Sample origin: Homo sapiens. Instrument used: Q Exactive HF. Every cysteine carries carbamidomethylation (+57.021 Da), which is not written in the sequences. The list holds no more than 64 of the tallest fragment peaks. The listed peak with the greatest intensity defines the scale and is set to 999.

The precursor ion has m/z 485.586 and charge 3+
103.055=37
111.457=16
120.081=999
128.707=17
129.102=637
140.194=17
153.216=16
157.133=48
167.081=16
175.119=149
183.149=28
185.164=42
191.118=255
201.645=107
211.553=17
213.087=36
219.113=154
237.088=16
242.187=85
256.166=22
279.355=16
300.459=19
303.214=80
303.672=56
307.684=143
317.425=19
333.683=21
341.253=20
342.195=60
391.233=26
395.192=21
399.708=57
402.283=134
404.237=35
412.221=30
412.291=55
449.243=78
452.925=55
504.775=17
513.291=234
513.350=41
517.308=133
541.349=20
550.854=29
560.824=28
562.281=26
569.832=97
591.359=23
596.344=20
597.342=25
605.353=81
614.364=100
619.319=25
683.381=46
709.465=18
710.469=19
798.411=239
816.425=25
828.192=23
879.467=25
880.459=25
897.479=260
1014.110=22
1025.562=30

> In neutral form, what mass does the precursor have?
1453.736 Da; that is (m/z − 1.00728) times 3.

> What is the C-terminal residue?
Arginine, i.e. R.

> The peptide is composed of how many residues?
12 residues long.

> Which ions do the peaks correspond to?
mz,ion
120.081,imm F
175.119,y1
191.118,a2
201.645,y3^2
213.087,internal PD
219.113,b2
242.187,internal LK
303.214,y2
307.684,y5^2
341.253,internal LKV
342.195,y6-98^2
399.708,y7-98^2
402.283,y3
412.291,internal ALKV
449.243,y8-98^2
452.925,precursor-98^3
513.291,y9-98^2
517.308,y4
541.349,b5-18
562.281,y9^2
569.832,y10-98^2
597.342,y5-17
605.353,y11-98^2
614.364,y5
683.381,y6-98
798.411,y7-98
897.479,y8-98

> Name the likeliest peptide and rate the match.
  FALKVDS(ph)PDVKR (confident)